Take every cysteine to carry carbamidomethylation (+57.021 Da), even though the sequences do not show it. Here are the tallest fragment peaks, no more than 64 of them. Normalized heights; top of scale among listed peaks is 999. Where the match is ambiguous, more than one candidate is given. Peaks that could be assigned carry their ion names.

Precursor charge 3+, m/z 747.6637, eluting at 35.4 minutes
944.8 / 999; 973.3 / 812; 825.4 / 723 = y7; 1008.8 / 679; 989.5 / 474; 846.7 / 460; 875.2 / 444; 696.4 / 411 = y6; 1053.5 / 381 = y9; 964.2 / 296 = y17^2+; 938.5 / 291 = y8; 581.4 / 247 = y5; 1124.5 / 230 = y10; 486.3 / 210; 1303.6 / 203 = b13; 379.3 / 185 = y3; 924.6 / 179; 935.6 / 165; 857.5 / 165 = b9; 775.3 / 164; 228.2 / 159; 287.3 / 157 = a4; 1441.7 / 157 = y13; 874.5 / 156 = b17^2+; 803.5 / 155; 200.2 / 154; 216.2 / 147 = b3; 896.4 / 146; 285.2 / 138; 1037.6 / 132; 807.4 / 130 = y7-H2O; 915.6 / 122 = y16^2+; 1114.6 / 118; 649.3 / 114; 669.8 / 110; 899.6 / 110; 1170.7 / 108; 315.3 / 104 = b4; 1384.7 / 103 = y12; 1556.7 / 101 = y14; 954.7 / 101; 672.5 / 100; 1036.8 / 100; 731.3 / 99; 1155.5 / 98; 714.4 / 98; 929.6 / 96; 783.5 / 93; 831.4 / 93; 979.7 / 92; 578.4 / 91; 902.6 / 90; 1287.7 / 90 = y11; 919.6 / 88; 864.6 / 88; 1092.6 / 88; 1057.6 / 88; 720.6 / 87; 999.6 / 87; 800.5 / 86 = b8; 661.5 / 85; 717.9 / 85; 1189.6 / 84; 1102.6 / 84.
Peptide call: SAGVPCLDGPYADIEDSDGFR
Reliability: very high
Backbone bonds with an ion: 15 of 20
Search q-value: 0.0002
Residues the ladder does not order: S1-G3, C6-L7, G19-R21

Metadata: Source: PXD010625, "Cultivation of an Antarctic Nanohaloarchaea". Experimental condition: run type: fraction series; organism: Candidatus Nanohaloarchaeum antarcticus with Halorubrum lacusprofundi (enrichment co-culture); material: cells (whole cell protein extract); extract: SDS-PAGE gel slice, in-gel trypsin digest; fraction: gel slice below 52 kDa. Digest: trypsin. The instrument used was Orbitrap Fusion Lumos. MS2 resolution: low (0.5 m/z tolerance).